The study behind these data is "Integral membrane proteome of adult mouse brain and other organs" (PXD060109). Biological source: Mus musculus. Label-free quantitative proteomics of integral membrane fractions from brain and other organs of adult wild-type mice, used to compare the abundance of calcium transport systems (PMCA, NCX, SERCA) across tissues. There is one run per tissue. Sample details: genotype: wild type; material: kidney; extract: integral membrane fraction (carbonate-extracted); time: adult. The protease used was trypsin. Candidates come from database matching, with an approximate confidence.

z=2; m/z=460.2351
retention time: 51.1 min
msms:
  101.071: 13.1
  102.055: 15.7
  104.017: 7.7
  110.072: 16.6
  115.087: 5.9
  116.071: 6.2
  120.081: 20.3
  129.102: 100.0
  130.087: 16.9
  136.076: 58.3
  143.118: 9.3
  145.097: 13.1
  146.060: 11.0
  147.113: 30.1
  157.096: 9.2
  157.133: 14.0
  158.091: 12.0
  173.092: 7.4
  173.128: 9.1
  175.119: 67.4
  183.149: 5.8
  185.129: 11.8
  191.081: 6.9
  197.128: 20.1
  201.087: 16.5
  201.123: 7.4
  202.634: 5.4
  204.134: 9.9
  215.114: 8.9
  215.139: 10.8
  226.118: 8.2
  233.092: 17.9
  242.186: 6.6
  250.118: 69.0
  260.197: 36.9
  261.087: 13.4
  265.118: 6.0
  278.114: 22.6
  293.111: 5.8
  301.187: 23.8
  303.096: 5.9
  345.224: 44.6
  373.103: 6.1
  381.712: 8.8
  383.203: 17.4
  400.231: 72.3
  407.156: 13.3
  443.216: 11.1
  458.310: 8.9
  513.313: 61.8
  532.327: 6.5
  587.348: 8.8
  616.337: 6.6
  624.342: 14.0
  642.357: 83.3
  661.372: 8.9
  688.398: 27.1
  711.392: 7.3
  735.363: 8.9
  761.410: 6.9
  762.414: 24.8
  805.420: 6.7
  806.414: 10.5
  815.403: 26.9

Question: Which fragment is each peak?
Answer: y1 (175.119); y3 (400.231); y4 (513.313); y5 (642.357); y6 (805.420); b2 (278.114); b3 (407.156); y1-NH3 (158.091); y3-NH3 (383.203); y5-H2O (624.342); b2-NH3 (261.087); a2 (250.118); int PQ (226.118); int YE-CO (265.118); int YE (293.111); imm. Q (101.071); imm. E (102.055); imm. Y (136.076)

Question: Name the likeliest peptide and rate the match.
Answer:
1. NYELPQR - 99%